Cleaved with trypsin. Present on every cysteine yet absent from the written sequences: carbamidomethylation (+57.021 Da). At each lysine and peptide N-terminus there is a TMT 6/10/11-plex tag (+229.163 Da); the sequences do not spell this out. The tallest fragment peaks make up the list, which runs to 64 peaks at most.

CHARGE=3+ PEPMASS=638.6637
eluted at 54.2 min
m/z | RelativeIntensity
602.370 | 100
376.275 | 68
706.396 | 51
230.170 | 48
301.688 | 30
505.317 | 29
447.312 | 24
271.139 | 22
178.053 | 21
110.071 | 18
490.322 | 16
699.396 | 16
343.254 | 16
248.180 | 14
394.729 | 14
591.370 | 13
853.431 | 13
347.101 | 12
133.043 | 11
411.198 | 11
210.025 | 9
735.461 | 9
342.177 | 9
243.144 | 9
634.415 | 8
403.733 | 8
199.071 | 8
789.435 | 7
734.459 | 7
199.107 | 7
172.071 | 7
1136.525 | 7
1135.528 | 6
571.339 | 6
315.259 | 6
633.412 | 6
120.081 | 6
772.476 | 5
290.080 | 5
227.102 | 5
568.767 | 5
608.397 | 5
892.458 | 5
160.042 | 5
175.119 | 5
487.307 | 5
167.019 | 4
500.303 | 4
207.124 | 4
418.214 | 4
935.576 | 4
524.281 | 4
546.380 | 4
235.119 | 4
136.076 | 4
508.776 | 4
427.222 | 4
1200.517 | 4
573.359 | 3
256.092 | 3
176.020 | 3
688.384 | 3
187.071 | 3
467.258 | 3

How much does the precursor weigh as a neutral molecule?
From (m/z − 1.00728) × 3 we get 1912.969 Da.

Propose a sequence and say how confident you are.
{"LFTDM(+15.99)CEGLPEK": "99%"}

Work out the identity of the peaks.
| m/z | ion |
|---|---|
| 120.081 | imm F |
| 133.043 | imm C(cam) |
| 187.071 | int EG |
| 199.107 | int PE-CO |
| 227.102 | int PE |
| 230.170 | tag ion |
| 290.080 | int CE |
| 301.688 | y3^2 |
| 315.259 | a1 |
| 343.254 | b1 |
| 347.101 | int CEG |
| 376.275 | y1 |
| 487.307 | y2-H2O |
| 490.322 | b2 |
| 505.317 | y2 |
| 573.359 | b3-H2O |
| 591.370 | b3 |
| 602.370 | y3 |
| 688.384 | b4-H2O |
| 706.396 | b4 |
| 772.476 | y5 |
| 789.435 | b5-CH4SO |
| 853.431 | b5 |
| 1135.528 | b8-CH4SO |
| 1136.525 | b8-CH4SO isotope |

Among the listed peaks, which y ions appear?
y1, y2, y3 and y5.

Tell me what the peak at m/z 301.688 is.
The identity of the m/z 301.688 peak is y3^2: the last 3 residues (PEK), charge 2+.

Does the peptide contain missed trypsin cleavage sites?
None present.

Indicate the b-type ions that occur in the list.
b1, b2, b3, b4 and b5.